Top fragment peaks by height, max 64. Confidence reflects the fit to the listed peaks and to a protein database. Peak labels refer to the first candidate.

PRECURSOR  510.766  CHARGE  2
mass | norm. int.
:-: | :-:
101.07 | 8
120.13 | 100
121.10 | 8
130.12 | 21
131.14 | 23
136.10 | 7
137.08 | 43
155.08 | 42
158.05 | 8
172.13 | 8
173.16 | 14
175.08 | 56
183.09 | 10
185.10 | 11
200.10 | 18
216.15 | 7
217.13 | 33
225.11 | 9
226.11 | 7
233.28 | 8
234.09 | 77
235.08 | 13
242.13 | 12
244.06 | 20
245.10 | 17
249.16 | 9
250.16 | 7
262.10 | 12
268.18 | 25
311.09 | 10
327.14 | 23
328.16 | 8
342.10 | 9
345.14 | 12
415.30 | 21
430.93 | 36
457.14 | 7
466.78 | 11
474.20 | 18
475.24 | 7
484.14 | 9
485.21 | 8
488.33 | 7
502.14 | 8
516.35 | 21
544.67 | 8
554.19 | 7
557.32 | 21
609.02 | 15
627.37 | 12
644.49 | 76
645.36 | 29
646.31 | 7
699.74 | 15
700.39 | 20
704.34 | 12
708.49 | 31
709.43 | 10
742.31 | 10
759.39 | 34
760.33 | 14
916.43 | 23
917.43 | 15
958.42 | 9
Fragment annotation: {"y1 +K[Label:13C(6)15N(2)]": 155.08, "y2 +L": 268.18, "y3 +F": 415.30, "y4 +T": 516.35, "y5 +E": 645.36, "y6 +N": 759.39, "b2 +NF": 262.10, "y1-H2O": 137.08, "y5-H2O": 627.37, "b2-H2O": 244.06, "a2": 234.09, "F immonium": 120.13, "y5 13C": 646.31, "y6 13C": 760.33}
Best candidate: NFNETFLK[Label:13C(6)15N(2)]
ID confidence: firm, 99%
Close rivals: none found
Formula: C41[13C]6H69N9[15N]2O14; Intensity explained: 38%; From protein: N-alpha-acetyltransferase 15, NatA auxiliary subunit (NAA15, Q9BXJ9); Protein positions: 749-756; Species: Homo sapiens; Neutral mass: 1019.517 Da

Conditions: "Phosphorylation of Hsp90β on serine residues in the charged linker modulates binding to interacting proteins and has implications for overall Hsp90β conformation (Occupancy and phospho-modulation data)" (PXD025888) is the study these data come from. Species sampled: Homo sapiens. The experiment used Orbitrap Fusion as its mass spectrometer. The fragment scans are low resolution (about ±0.5 m/z).